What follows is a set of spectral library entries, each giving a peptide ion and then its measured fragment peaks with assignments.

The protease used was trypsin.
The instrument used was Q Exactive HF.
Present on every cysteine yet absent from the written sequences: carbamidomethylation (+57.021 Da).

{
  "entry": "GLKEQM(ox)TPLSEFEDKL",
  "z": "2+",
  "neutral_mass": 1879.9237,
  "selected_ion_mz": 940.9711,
  "peak_list": [[136.075, 0.185], [138.055, 1.000], [147.112, 0.209], [168.065, 0.207], [171.113, 0.152, "b2"], [175.119, 0.195], [186.074, 0.133], [204.086, 0.967], [215.068, 0.178], [226.118, 0.167], [244.130, 0.432], [260.196, 0.457, "y2"], [302.533, 0.155], [373.171, 0.245, "int(EDK)"], [375.222, 0.394, "y3"], [410.241, 0.192, "b4-H2O"], [428.251, 0.405, "b4"], [430.228, 0.155], [504.256, 0.126, "y4"], [507.259, 0.446], [651.331, 0.221, "y5"], [660.383, 0.144], [740.382, 0.133], [768.421, 0.156], [804.393, 0.215, "b7"], [818.350, 0.145], [846.409, 0.141], [847.401, 0.143, "y14-NH3(2+)"], [855.910, 0.195, "y14(2+)"], [900.443, 0.144], [908.956, 0.171], [914.482, 0.168], [919.443, 0.174], [931.977, 0.155, "precursor-H2O(2+)"], [932.467, 0.517, "precursor-NH3(2+)"], [966.516, 0.180], [1018.531, 0.175], [1042.534, 0.151], [1077.538, 0.708, "y9"], [1150.568, 0.171], [1178.588, 0.201, "y10"], [1186.559, 0.170], [1195.621, 0.211], [1395.654, 0.173], [1396.695, 0.153], [1506.742, 0.171], [1622.746, 0.161]]
}
Estimated confidence: 0.99